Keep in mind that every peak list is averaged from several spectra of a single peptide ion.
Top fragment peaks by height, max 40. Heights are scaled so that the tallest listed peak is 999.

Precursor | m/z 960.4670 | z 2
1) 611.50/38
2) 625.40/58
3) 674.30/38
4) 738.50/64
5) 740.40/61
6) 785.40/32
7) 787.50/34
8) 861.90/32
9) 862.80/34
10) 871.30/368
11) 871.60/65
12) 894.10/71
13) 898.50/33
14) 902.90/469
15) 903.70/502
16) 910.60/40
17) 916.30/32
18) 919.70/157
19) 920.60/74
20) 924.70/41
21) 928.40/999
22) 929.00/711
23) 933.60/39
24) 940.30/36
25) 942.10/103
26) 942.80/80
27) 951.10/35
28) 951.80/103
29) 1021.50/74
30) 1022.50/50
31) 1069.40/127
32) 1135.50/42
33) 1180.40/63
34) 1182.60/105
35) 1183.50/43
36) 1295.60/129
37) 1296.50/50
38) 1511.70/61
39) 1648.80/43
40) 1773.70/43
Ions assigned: 625.40 y5, 738.50 y6, 1180.40 y10, 1648.80 y14, 902.90 y15²⁺, 611.50 b5, 740.40 b6, 940.30 b8, 1069.40 b9, 1182.60 b10, 1295.60 b11, 1511.70 b13, 1773.70 b15, 894.10 y15-H2O²⁺, 1183.50 b10 13C, 1296.50 b11 13C
Interpretation: DRPIEESLEILSEM[Oxidation]DK
Match confidence: very strong
Modifications: oxidation on M14; Molecular formula: C80H134N20O32S; Intensity explained: 28%; Protein: Probable glutamate--tRNA ligase, cytoplasmic (gus1, O13775); Protein positions: 322-337; Order taken from the database: P3-E5, S7-L8, S12-E13, M14-D15

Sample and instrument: Taxonomy: Schizosaccharomyces pombe. Which fragmentation method? CID. MS2 resolution: low (0.5 m/z tolerance).